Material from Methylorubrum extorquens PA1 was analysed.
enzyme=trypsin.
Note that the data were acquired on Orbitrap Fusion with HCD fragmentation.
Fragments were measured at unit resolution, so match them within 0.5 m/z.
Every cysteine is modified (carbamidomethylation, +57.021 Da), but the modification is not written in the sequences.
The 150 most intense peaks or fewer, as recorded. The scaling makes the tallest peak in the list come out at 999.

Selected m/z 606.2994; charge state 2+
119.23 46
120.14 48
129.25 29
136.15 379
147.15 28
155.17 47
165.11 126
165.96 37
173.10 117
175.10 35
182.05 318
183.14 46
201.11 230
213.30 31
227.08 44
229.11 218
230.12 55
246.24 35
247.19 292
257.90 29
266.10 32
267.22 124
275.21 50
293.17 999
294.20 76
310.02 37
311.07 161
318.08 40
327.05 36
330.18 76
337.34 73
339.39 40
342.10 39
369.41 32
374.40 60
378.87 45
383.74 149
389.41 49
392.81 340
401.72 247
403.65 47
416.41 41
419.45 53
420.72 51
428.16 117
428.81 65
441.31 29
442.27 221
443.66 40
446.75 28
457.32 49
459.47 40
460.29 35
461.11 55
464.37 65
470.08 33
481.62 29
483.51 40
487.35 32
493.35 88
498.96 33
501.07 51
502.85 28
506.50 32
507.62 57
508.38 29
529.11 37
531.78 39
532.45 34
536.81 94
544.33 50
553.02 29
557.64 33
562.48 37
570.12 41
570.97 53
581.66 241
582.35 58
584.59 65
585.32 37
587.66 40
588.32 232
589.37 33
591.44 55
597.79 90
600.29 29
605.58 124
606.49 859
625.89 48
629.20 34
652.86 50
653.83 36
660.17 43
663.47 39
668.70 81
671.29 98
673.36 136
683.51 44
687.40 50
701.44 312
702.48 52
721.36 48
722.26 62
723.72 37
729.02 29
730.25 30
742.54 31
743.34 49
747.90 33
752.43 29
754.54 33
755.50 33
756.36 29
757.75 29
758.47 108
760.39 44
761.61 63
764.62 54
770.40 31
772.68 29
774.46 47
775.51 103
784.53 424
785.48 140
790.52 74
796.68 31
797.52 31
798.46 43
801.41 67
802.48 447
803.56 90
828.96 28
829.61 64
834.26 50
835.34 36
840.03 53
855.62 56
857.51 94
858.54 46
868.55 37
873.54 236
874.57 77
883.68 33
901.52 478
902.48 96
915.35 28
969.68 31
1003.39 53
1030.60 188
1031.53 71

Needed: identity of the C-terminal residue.
It is tyrosine (Y).

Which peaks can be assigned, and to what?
[(182.05, "y1"), (311.07, "y2"), (798.46, "y7"), (588.32, "b6"), (701.44, "b7"), (802.48, "b8"), (401.72, "b8 2+"), (901.52, "b9"), (1030.60, "b10"), (165.11, "y1-NH3"), (293.17, "y2-H2O"), (493.35, "y4-H2O"), (784.53, "b8-H2O"), (673.36, "a7"), (873.54, "a9"), (136.15, "imm. Y"), (589.37, "b6 iso1"), (702.48, "b7 iso1"), (785.48, "b8-H2O iso1"), (803.56, "b8 iso1"), (902.48, "b9 iso1"), (1031.53, "b10 iso1")]

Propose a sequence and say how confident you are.
GREASSITVEY
ID confidence: firm
Next best: none in contention

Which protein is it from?
Putative transcriptional regulator, cold shock protein (TK0001_2794, A0A1P8QSU0), residues 269 to 279; the same sequence is also encoded elsewhere (other genes: 1).

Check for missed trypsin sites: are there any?
1 altogether: after R2.

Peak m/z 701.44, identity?
You are looking at b7 at m/z 701.44, which corresponds to the first 7 residues (GREASSI), charge 1+.

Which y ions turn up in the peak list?
y1, y2 and y7.